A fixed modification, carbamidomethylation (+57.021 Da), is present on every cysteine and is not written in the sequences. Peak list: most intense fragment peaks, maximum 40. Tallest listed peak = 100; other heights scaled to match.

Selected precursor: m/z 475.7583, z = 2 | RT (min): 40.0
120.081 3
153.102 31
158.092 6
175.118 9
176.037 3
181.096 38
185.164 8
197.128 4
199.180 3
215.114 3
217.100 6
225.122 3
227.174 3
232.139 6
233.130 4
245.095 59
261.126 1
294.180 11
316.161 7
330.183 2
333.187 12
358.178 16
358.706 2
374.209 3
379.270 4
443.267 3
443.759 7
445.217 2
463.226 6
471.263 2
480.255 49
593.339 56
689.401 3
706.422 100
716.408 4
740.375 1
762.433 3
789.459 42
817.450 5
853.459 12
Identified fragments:
y1+ +R	175.118
y2+ +G	232.139
y3+ +T	333.187
y4+ +F	480.255
y5+ +L	593.339
y6+ +L	706.422
y7+ +M[+15.9949]	853.459
b2+ +PM[+15.9949]	245.095
b3+ +L	358.178
b4+ +L	471.263
y1-NH3+	158.092
y2-NH3+	215.114
y3-NH3+	316.161
y4-NH3+	463.226
y6-NH3+	689.401
y7-CH4SO+	789.459
b2-CH4SO+	181.096
b3-CH4SO+	294.180
a2+	217.100
a3+	330.183
a4+	443.267
p-CH4SO++	443.759
internal-LL-CO	199.180
internal-LL	227.174
internal-M[+15.9949]L-CO	233.130
internal-M[+15.9949]L	261.126
internal-M[+15.9949]LL	374.209
imm(F)	120.081
Suggested sequence: PM[+15.9949]LLFTGR 0.99
Modified residues: oxidation on M2 | Theoretical neutral mass: 949.5055 Da | Bonds covered: 7 of 7 | Neutral mass: 949.502 Da | Order not fixed by the main ion series: none

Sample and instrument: The sample material stems from Homo sapiens. The experiment used HCD for fragmentation.